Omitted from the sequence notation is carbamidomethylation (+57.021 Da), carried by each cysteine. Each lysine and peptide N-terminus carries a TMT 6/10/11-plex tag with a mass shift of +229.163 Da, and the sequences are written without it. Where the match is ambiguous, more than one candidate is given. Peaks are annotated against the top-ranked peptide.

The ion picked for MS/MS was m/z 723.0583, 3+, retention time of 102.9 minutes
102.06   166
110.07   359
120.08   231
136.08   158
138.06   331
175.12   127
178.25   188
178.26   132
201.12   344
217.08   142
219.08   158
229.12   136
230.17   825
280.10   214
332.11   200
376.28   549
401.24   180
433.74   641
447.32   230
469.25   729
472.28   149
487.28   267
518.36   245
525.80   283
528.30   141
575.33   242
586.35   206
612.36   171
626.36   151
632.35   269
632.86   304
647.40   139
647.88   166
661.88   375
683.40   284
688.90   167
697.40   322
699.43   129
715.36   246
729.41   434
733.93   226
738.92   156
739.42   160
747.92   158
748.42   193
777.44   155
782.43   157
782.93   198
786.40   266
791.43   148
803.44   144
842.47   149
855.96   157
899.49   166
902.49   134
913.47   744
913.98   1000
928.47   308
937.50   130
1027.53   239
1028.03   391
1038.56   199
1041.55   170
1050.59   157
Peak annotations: 230.17: whole tag | 469.25: b7++ | 433.74: b6++ | 729.41: b5 | 110.07: immonium H | 632.86: b10++ 13C | 525.80: b8++ | 632.35: b10++ | 487.28: b3 | 575.33: b9++ | 280.10: y2 | 688.90: b11++ | 102.06: immonium E | 1050.59: b8 | 937.50: b7
Sequences that fit: {"EAGIEHAIVNLGGNIVAM[+15.9949]N": "99%"}
Mods: oxidation on M18
Formula: C90[13C]4H156N25[15N]O30S
Monoisotopic mass: 2166.1306 Da
Precursor error: +10.4 ppm
Bond coverage: 9 of 18
Protein's organism: Desulfitobacterium hafniense
Observed mass: 2166.153 Da
Peptide ends: one end was not made by the enzyme
Residues whose order the peaks leave open: E1-G3, I4-E5, G12-A17, M18-N19

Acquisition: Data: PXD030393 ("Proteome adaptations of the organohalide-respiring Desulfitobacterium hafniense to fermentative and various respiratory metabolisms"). Organism of origin: Desulfitobacterium hafniense DCB-2. Experimental condition: strain: DCB-2; material: cells; extract: OFF-Gel peptide fraction; fraction: 01. Digestion of the proteins employed trypsin. Acquired on Orbitrap Fusion Lumos with HCD.